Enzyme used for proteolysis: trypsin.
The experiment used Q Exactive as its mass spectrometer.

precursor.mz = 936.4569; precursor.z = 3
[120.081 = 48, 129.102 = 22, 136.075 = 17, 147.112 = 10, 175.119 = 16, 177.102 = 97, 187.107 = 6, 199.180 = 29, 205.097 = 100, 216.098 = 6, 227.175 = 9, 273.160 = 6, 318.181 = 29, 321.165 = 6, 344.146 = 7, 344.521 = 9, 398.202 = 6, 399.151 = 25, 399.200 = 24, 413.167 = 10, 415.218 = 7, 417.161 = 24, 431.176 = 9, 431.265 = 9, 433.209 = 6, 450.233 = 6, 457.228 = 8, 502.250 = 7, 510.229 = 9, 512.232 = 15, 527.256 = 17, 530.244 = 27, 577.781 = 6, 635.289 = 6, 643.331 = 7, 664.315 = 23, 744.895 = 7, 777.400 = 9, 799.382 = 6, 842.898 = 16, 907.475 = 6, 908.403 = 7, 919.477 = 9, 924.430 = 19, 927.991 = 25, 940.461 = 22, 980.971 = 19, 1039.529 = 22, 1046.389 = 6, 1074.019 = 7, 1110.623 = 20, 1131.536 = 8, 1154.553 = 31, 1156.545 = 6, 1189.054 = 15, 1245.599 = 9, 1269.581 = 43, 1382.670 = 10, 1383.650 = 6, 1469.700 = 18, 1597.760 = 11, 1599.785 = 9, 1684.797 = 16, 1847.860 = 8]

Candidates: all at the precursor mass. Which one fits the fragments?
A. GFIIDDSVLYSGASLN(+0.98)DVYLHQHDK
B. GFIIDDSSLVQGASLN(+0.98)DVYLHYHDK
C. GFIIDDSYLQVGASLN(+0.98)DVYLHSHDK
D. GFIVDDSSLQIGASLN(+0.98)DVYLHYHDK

A fits best. Totals of matched b and y ions: 27 for A, 9 for B, 9 for C and 5 for D.

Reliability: 0.99
Fragment ions: 205.097 is b2+ | 177.102 is a2+ | 120.081 is imm. F | 1269.581 is y10+ | 1154.553 is y9+ | 318.181 is b3+ | 199.180 is II-CO internal | 399.200 is y3+ | 417.161 is DDSV internal | 664.315 is y5+ | 1039.529 is y8+ | 129.102 is y1-H2O+ | 940.461 is y7+ | 980.971 is y17++ | 924.430 is y16++ | 1469.700 is y12+ | 527.256 is y4+ | 136.075 is imm. Y | 842.898 is y15++ | 1684.797 is y15+ | 1189.054 is y21++ | 1597.760 is y14+ | 1382.670 is y11+ | 147.112 is y1+ | 510.229 is y4-NH3+ | 227.175 is II internal | 1245.599 is y22++ | 777.400 is y6+ | 431.265 is b4+ | 431.176 is IDDS internal | 1131.536 is y20++ | 457.228 is IIDD internal | 1847.860 is y16+ | 415.218 is DSVL internal | 344.146 is IDD internal | 1074.019 is y19++ | 799.382 is y14++ | 577.781 is y9++ | 216.098 is SGA internal | 635.289 is y10++ | 187.107 is SV internal